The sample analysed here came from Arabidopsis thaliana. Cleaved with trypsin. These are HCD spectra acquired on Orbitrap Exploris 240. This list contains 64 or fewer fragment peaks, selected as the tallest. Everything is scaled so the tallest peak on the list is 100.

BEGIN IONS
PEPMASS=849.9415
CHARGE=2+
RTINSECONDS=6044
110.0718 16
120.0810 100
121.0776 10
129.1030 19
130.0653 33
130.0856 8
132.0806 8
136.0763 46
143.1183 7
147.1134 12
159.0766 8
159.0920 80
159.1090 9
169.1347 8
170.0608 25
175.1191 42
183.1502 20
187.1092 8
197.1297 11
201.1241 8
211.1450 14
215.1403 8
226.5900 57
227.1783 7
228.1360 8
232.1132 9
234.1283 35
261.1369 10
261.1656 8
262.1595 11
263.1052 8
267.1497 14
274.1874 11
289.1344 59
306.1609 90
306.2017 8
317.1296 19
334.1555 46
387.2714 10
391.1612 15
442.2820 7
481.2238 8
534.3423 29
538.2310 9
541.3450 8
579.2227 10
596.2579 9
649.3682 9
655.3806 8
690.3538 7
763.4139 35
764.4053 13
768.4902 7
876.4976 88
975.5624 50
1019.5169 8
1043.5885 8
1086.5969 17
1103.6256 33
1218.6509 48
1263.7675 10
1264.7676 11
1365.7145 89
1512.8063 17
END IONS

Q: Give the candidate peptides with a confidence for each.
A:
  WFFDQVLNDFLVR - 0.99

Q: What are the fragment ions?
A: 120.08 immonium F, 159.09 immonium W, 175.12 y1, 228.14 int QV, 263.11 int FD, 274.19 y2, 306.16 a2, 334.16 b2, 387.27 y3, 391.16 int FDQ, 481.22 b3, 534.34 y4, 538.23 int FFDQ, 596.26 b4, 649.37 y5, 763.41 y6, 876.50 y7, 975.56 y8, 1086.60 y9-17, 1103.63 y9, 1218.65 y10, 1365.71 y11, 1512.81 y12

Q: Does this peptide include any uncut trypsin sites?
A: No missed cleavages.